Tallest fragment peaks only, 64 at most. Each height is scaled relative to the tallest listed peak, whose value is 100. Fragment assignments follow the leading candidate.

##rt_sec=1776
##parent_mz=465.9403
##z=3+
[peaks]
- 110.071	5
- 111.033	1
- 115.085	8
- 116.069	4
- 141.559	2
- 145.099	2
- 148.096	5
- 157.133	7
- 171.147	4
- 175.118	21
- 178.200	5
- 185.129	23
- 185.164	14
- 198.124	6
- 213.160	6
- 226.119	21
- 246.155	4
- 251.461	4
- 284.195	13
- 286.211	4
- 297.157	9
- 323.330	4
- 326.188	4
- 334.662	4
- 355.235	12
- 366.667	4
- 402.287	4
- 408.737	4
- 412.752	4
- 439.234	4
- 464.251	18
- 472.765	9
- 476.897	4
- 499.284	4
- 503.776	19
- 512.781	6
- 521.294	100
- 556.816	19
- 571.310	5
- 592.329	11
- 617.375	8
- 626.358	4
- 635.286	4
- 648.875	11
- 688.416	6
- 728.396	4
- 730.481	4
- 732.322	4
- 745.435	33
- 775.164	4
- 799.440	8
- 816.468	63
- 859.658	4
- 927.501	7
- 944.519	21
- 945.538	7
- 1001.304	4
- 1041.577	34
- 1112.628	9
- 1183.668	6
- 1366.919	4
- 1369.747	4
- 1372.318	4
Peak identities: y1 +R = 175.118, y2 +A = 246.155, y3 +K[Dimethyl] = 402.287, y5 +NT = 617.375, y6 +A = 688.416, y7 +G = 745.435, y8 +A = 816.468, y8^2+ = 408.737, y9 +Q = 944.519, y9^2+ = 472.765, y10 +P = 1041.577, y10^2+ = 521.294, y11 +A = 1112.628, y11^2+ = 556.816, y12 +A = 1183.668, y12^2+ = 592.329, y13^2+ +I = 648.875, b2 +[Dimethyl]-AI = 213.160, b3 +A = 284.195, b4 +A = 355.235, y7-NH3 = 728.396, y8-NH3 = 799.440, y9-NH3 = 927.501, y9-NH3^2+ = 464.251, y10-NH3^2+ = 512.781, a2 = 185.164, int. IA-CO = 157.133, int. IA = 185.129, int. PQ-CO = 198.124, int. PQ = 226.119, int. APQ = 297.157
Call: [Dimethyl]-AIAAPQAGANTK[Dimethyl]AR [high, 90%]
Modified residues: dimethylation on the N-terminus and dimethylation on K12 | Intensity explained: 78% | Protein match: Zinc finger C2HC domain-containing protein 1A (Zc2hc1a, Q8BJH1) | Taxon: Mus musculus | Neutral mass: 1394.799 Da | Stretches of unproven order: N10-T11

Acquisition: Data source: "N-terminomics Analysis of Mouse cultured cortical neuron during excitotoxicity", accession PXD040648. The sample was taken from Mus musculus. Experimental condition: strain: C57BL/6; material: primary cortical neurons (embryonic, 7 days in vitro); medium: neurobasal medium with B27; extract: N-terminal peptide enrichment (TAILS); fraction: fraction 1. Enzyme used for proteolysis: trypsin. MS/MS on LTQ Orbitrap, fragmentation by HCD.